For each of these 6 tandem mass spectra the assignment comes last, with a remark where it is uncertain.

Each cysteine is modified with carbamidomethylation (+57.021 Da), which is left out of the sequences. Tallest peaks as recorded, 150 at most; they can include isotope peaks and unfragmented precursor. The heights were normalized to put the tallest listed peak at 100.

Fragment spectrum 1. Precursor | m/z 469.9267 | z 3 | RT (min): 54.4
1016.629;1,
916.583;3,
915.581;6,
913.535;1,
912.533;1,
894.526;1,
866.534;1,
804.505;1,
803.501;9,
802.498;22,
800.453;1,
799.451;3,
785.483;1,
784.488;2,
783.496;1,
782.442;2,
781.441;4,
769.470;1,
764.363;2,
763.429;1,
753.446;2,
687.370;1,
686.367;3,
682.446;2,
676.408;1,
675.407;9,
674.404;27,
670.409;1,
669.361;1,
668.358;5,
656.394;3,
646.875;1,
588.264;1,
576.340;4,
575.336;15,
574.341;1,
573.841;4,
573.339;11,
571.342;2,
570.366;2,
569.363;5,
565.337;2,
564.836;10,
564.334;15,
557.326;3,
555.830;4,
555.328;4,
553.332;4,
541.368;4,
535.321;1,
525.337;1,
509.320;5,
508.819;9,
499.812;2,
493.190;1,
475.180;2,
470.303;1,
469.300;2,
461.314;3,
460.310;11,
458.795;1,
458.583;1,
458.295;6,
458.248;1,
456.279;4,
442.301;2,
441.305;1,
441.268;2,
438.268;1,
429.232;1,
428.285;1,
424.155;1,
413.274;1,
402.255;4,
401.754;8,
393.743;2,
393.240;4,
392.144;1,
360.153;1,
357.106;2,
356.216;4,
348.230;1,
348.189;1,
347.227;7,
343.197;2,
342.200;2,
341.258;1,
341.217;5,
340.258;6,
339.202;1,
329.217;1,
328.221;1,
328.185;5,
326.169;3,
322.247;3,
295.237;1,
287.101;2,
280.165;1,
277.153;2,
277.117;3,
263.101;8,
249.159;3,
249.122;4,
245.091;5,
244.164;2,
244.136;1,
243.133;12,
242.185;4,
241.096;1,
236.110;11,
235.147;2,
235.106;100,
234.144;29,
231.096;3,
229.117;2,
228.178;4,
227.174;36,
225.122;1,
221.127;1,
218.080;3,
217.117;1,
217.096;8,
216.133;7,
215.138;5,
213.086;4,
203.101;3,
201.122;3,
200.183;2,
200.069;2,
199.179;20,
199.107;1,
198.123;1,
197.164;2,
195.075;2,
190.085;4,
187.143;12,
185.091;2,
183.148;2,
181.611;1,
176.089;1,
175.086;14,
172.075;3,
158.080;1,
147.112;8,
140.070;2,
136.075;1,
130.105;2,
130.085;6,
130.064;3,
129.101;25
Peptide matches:
1. DFETLKVDLLSK (confidence 75%)
2. another sequence or form (confidence 25%)
Fragment ions: 129.101 = y1-H2O, 130.085 = y1-NH3, 130.105 = y1-H2O 13C, 147.112 = y1, 187.143 = TL-CO internal, 199.179 = LL-CO internal, 200.183 = LL-CO internal 13C, 201.122 = LS internal, 203.101 = ET-CO internal, 213.086 = ET-H2O internal, 215.138 = TL internal, 216.133 = y2-H2O, 217.117 = y2-NH3, 227.174 = LL internal, 228.178 = LL internal 13C, 229.117 = DL internal, 231.096 = ET internal, 234.144 = y2, 235.106 = a2, 235.147 = y2 13C, 236.110 = a2 13C, 242.185 = LK internal, 245.091 = b2-H2O, 249.122 = FE-CO internal, 263.101 = b2, 277.117 = FE internal, 328.185 = VDL internal, 329.217 = y3-H2O, 342.200 = DLL internal, 343.197 = KVD internal, 347.227 = y3, 348.230 = y3 13C, 392.144 = b3, 393.240 = y7-NH3^2+, 393.743 = y7-NH3^2+ 13C, 401.754 = y7^2+, 402.255 = y7^2+ 13C, 429.232 = DLLS internal, 441.268 = VDLL internal, 442.301 = y4-H2O, 456.279 = LKVD internal, 458.295 = y8^2+, 458.795 = y8^2+ 13C, 460.310 = y4, 461.314 = y4 13C, 475.180 = b4-H2O, 493.190 = b4, 499.812 = y9-H2O^2+, 508.819 = y9^2+, 509.320 = y9^2+ 13C, 557.326 = y5-H2O, 564.334 = y10-H2O^2+, 564.836 = y10-H2O^2+ 13C, 565.337 = y10-H2O^2+ 13C2, 573.339 = y10^2+, 573.841 = y10^2+ 13C, 574.341 = y10^2+ 13C2, 575.336 = y5, 576.340 = y5 13C, 588.264 = b5-H2O, 646.875 = y11^2+, 656.394 = y6-H2O, 674.404 = y6, 675.407 = y6 13C, 676.408 = y6 13C2, 784.488 = y7-H2O, 802.498 = y7, 803.501 = y7 13C, 804.505 = y7 13C2, 915.581 = y8, 916.583 = y8 13C, 1016.629 = y9

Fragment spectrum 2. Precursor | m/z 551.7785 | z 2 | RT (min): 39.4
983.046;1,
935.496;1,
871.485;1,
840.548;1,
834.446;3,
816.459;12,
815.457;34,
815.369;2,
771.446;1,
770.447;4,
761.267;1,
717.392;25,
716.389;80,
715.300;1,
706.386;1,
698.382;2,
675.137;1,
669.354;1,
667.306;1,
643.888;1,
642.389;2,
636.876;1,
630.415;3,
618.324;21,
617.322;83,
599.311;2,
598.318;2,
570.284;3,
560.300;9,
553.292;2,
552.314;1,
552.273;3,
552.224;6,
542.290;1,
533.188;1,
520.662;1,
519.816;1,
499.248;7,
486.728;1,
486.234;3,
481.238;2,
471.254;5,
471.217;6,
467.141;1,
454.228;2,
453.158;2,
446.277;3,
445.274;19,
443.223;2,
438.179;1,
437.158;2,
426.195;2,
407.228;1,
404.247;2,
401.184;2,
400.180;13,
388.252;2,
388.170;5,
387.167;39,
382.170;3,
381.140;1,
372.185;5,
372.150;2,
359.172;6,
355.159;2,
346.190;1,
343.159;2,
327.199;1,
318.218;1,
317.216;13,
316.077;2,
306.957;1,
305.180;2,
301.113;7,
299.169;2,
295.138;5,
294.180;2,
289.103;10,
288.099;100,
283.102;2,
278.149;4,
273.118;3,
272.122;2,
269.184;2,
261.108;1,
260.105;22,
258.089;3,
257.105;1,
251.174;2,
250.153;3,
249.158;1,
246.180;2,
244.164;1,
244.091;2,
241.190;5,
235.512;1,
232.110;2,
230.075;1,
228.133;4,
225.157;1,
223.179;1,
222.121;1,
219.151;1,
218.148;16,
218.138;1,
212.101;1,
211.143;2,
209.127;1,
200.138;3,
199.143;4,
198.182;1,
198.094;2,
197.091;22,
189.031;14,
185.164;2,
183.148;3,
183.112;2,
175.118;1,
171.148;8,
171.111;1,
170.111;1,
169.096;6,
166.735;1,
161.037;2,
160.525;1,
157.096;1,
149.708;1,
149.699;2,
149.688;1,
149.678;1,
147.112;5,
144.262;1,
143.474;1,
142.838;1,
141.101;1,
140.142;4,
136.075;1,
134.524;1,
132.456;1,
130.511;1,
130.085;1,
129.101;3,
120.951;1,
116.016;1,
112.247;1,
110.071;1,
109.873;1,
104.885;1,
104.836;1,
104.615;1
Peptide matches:
1. (ac)-NMVVNEVQK (confidence 85%)
2. another sequence or form (confidence 15%)
Calculated monoisotopic mass: 1101.5488 Da
Fragment ions: 129.101 = y1-H2O, 130.085 = y1-NH3, 147.112 = y1, 171.148 = VV-CO internal, 199.143 = VV internal, 200.138 = VQ-CO internal, 228.133 = VQ internal, 244.091 = NE internal, 260.105 = a2, 261.108 = a2 13C, 288.099 = b2, 289.103 = b2 13C, 343.159 = VNE internal, 359.172 = a3, 387.167 = b3, 388.170 = b3 13C, 471.217 = NEVQ internal, 486.234 = b4, 599.311 = y5-H2O, 617.322 = y5, 618.324 = y5 13C, 698.382 = y6-H2O, 716.389 = y6, 717.392 = y6 13C, 815.457 = y7, 816.459 = y7 13C

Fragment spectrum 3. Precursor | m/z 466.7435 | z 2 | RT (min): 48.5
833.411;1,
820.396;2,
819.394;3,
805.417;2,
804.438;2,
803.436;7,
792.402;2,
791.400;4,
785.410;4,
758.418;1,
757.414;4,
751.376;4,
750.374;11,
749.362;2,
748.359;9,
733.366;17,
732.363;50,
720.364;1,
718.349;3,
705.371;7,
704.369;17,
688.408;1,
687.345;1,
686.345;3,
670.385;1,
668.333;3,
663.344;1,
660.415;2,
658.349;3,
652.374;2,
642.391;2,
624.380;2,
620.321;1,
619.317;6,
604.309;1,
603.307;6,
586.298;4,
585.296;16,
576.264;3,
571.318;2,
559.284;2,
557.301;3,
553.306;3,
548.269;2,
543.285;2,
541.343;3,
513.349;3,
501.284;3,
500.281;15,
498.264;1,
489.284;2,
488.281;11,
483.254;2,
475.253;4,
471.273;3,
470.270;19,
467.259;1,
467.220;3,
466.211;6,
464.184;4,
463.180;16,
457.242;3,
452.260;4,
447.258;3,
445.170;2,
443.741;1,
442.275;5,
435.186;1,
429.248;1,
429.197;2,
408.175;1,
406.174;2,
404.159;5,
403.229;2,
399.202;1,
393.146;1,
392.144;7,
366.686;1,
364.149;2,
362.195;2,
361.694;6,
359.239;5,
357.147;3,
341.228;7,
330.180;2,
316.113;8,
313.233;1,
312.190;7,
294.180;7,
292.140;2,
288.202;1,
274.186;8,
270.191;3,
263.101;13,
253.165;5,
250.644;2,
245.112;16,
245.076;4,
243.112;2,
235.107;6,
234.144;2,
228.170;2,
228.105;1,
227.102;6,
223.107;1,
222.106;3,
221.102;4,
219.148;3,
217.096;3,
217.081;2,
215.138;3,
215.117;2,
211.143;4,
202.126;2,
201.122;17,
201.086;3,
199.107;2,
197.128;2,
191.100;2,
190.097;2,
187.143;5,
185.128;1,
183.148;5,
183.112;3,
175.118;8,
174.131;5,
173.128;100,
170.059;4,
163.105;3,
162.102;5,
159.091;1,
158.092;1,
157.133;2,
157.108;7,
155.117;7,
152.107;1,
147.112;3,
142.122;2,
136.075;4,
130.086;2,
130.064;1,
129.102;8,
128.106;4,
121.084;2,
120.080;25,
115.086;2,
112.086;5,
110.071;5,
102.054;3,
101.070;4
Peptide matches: unidentified

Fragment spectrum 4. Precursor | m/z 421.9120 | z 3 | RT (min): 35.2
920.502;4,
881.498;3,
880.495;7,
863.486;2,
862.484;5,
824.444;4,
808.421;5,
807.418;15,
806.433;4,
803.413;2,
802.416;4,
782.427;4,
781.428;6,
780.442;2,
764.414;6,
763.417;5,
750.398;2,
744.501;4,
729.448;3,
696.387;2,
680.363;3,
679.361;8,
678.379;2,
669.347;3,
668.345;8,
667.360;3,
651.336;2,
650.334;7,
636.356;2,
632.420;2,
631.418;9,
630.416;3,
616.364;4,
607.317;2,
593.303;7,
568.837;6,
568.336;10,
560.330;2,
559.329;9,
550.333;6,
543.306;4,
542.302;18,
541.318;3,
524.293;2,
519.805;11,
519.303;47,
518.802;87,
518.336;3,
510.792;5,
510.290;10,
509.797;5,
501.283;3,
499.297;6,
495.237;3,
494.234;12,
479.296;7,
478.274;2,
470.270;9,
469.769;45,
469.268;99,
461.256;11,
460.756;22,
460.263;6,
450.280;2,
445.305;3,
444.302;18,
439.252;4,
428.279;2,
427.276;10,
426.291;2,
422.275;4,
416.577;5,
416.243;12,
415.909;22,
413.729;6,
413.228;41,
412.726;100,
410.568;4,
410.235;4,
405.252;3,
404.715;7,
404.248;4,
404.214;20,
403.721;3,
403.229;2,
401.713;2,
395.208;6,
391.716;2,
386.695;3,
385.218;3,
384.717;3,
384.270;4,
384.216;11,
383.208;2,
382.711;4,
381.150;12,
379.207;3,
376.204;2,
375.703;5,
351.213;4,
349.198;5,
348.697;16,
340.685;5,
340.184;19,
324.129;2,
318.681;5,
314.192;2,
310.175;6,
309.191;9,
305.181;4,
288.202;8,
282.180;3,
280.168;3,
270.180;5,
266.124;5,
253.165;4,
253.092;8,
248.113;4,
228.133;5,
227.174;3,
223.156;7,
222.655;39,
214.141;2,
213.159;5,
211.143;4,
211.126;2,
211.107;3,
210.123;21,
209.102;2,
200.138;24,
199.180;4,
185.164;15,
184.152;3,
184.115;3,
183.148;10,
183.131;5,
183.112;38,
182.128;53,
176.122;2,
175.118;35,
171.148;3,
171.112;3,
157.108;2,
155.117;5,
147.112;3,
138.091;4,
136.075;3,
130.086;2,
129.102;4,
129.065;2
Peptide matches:
1. QVVLGAHDLRR (confidence 99%)
Calculated monoisotopic mass: 1262.7208 Da
Fragment ions: 129.065 = GA internal, 157.108 = y1-H2O, 171.112 = LG internal, 175.118 = y1, 176.122 = y1 13C, 185.164 = VL-CO internal, 200.138 = a2, 209.102 = AH internal, 210.123 = b2-H2O, 211.107 = b2-NH3, 211.126 = b2-H2O 13C, 213.159 = VL internal, 214.141 = y3-NH3^2+, 222.655 = y3^2+, 223.156 = y3^2+ 13C, 228.133 = b2, 253.092 = HD internal, 266.124 = GAH internal, 270.180 = VLG internal, 280.168 = y4^2+, 309.191 = b3-H2O, 310.175 = b3-NH3, 314.192 = y2-NH3, 324.129 = AHD internal, 340.184 = y5-NH3^2+, 340.685 = y5-NH3^2+ 13C, 348.697 = y5^2+, 349.198 = y5^2+ 13C, 375.703 = y6-NH3^2+, 376.204 = y6-NH3^2+ 13C, 379.207 = LGAH internal, 381.150 = GAHD internal, 384.216 = y6^2+, 384.717 = y6^2+ 13C, 385.218 = DLR internal, 401.713 = b8-H2O^2+, 403.721 = y7-H2O^2+, 404.214 = y7-NH3^2+, 404.715 = y7-NH3^2+ 13C, 412.726 = y7^2+, 413.228 = y7^2+ 13C, 413.729 = y7^2+ 13C2, 415.909 = prec-H2O^3+, 416.243 = prec-H2O^3+ 13C, 416.577 = prec-H2O^3+ 13C2, 426.291 = y3-H2O, 427.276 = y3-NH3, 428.279 = y3-NH3 13C, 444.302 = y3, 445.305 = y3 13C, 460.263 = y8-H2O^2+, 460.756 = y8-NH3^2+, 461.256 = y8-NH3^2+ 13C, 469.268 = y8^2+, 469.769 = y8^2+ 13C, 470.270 = y8^2+ 13C2, 479.296 = b5-H2O, 509.797 = y9-H2O^2+, 510.290 = y9-NH3^2+, 510.792 = y9-NH3^2+ 13C, 518.802 = y9^2+, 519.303 = y9^2+ 13C, 519.805 = y9^2+ 13C2, 541.318 = y4-H2O, 542.302 = y4-NH3, 543.306 = y4-NH3 13C, 550.333 = b6-H2O, 559.329 = y4, 560.330 = y4 13C, 678.379 = y5-H2O, 679.361 = y5-NH3, 680.363 = y5-NH3 13C, 696.387 = y5, 750.398 = y6-NH3, 802.416 = b8-H2O, 803.413 = b8-H2O 13C, 806.433 = y7-H2O, 807.418 = y7-NH3, 808.421 = y7-NH3 13C, 824.444 = y7, 920.502 = y8-NH3

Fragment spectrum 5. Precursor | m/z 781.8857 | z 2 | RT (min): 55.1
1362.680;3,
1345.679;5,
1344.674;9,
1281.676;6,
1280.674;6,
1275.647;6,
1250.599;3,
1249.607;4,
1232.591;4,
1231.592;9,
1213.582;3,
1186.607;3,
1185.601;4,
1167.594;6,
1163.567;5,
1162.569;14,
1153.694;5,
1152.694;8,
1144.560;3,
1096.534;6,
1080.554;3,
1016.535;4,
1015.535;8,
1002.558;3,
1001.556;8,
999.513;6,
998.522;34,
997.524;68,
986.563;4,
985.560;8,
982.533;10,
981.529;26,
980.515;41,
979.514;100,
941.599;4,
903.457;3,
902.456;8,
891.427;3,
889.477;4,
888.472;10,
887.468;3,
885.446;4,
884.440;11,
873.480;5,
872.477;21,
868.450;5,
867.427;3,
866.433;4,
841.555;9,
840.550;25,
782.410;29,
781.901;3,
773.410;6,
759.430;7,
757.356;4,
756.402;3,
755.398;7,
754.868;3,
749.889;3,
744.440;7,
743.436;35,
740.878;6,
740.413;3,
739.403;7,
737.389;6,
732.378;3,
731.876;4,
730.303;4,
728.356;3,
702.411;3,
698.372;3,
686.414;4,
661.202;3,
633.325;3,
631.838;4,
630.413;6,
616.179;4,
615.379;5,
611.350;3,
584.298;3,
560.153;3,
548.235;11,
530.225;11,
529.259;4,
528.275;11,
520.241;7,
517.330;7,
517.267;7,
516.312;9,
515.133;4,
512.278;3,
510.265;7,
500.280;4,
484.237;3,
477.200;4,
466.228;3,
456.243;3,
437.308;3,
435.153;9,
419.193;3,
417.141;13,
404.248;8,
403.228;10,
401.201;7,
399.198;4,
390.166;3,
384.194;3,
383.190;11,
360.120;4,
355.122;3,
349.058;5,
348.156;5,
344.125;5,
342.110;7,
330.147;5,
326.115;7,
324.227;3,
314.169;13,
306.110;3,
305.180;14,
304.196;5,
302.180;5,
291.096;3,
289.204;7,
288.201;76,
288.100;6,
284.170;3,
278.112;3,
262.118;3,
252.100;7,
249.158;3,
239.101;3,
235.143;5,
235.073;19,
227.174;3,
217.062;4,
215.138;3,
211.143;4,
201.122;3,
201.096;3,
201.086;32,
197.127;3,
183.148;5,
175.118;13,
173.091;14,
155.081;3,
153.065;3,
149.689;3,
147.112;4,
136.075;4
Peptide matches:
1. AEISM(ox)LEGAELDIR (confidence 75%)
2. another sequence or form (confidence 25%)
Fragment ions: 173.091 = a2, 175.118 = y1, 201.086 = b2, 288.201 = y2, 289.204 = y2 13C, 314.169 = b3, 330.147 = ISM(ox)-H2O internal, 348.156 = ISM(ox) internal, 383.190 = b4-H2O, 384.194 = b4-H2O 13C, 390.166 = M(ox)LE internal, 401.201 = b4, 403.228 = y3, 477.200 = EISM(ox) internal, 484.237 = b5-CH4SO, 516.312 = y4, 520.241 = a5, 530.225 = b5-H2O, 548.235 = b5, 698.372 = y6-H2O, 749.889 = prec-CH4SO^2+, 755.398 = y7-H2O, 756.402 = y7-H2O 13C, 773.410 = y7, 884.440 = y8-H2O, 885.446 = y8-H2O 13C, 902.456 = y8, 903.457 = y8 13C, 997.524 = y9-H2O, 998.522 = y9-H2O 13C, 1015.535 = y9, 1016.535 = y9 13C, 1144.560 = y10-H2O, 1162.569 = y10, 1163.567 = y10 13C, 1185.601 = y11-CH4SO, 1186.607 = y11-CH4SO 13C, 1231.592 = y11-H2O, 1232.591 = y11-H2O 13C, 1249.607 = y11, 1344.674 = y12-H2O, 1345.679 = y12-H2O 13C, 1362.680 = y12

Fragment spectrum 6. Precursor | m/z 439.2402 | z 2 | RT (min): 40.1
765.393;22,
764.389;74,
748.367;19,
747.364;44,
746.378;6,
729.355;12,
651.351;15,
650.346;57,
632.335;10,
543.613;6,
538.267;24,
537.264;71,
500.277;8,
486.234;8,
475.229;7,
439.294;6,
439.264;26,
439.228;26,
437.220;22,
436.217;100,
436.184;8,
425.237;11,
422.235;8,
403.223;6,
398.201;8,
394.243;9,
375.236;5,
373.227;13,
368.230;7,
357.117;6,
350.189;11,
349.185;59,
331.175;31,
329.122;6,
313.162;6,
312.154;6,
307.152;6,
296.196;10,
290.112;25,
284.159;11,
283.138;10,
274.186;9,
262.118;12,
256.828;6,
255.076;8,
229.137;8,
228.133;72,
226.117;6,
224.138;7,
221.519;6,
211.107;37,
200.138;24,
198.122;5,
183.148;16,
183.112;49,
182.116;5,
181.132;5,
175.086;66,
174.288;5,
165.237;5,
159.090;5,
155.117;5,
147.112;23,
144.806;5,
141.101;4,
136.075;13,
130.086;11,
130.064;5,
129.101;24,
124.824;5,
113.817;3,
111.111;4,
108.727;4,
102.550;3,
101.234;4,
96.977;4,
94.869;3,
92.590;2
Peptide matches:
1. LNLTSW(ox)K (confidence 90%)
Calculated monoisotopic mass: 876.4705 Da
Fragment ions: 129.101 = y1-H2O, 130.086 = y1-NH3, 147.112 = y1, 159.090 = Imm-W, 200.138 = a2, 211.107 = b2-NH3, 228.133 = b2, 229.137 = b2 13C, 262.118 = SW(ox)-CO internal, 290.112 = SW(ox) internal, 331.175 = y2-H2O, 349.185 = y2, 350.189 = y2 13C, 425.237 = b4-NH3, 436.217 = y3, 437.220 = y3 13C, 537.264 = y4, 538.267 = y4 13C, 632.335 = y5-H2O, 650.346 = y5, 651.351 = y5 13C, 746.378 = y6-H2O, 747.364 = y6-NH3, 748.367 = y6-NH3 13C, 764.389 = y6, 765.393 = y6 13C

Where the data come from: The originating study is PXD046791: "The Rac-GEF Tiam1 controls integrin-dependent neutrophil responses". Sample: Mus musculus. Conditions of this sample: material: neutrophils; treatment: fMLP; bait GST-Rac1-G15A; extract: GST-Rac1-G15A pull-down, high-pH reversed-phase fractions. The sample was digested using trypsin. The spectra come from Orbitrap Fusion Lumos, and fragmentation was by HCD.